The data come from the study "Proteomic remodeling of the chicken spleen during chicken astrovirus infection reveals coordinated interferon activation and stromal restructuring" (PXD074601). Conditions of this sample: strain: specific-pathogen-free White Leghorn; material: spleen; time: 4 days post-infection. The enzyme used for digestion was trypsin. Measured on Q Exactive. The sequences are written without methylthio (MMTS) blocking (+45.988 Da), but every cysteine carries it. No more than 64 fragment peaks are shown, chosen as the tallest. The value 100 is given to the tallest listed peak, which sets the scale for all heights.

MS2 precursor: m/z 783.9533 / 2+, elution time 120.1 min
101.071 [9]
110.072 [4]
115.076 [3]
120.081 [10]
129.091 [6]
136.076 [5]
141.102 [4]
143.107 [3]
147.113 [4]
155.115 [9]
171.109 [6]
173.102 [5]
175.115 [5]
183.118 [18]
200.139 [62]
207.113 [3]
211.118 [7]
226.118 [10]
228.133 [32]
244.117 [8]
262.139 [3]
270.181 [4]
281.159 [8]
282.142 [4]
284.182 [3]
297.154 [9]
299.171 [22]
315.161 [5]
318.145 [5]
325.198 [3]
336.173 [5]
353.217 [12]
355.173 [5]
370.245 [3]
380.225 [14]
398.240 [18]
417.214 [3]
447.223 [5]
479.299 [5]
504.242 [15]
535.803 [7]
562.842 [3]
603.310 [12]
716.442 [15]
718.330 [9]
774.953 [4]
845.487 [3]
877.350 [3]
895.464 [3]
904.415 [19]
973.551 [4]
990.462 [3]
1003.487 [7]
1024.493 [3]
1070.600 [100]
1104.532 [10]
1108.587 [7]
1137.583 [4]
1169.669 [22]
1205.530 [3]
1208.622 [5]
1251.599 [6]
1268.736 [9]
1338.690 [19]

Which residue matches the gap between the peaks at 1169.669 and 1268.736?
Taking the difference yields 99.067, in agreement with valine (V), residue mass 99.068.

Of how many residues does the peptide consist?
Number of residues: 14.

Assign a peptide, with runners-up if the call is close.
QVAVVPQEPLLFAR (0.99)

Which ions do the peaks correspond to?
a1 (101.071); imm. F (120.081); a2 (200.139); int PQ (226.118); b2 (228.133); int VAV (270.181); b3-H2O (281.159); b3-NH3 (282.142); b3 (299.171); a4 (370.245); b4-H2O (380.225); b4 (398.240); b5-H2O (479.299); y9²⁺ (535.803); y6 (716.442); precursor-H2O²⁺ (774.953); y7 (845.487); y8 (973.551); y9 (1070.600); y10 (1169.669); y11 (1268.736)
Another precursor seems to contribute: NISFTVWDVGGQDK/2 at m/z 783.38, with y1 (147.113); y2 (262.139); y4 (447.223); y5 (504.242); y6 (603.310); y8 (904.415); y9 (1003.487); y10 (1104.532); y11 (1251.599)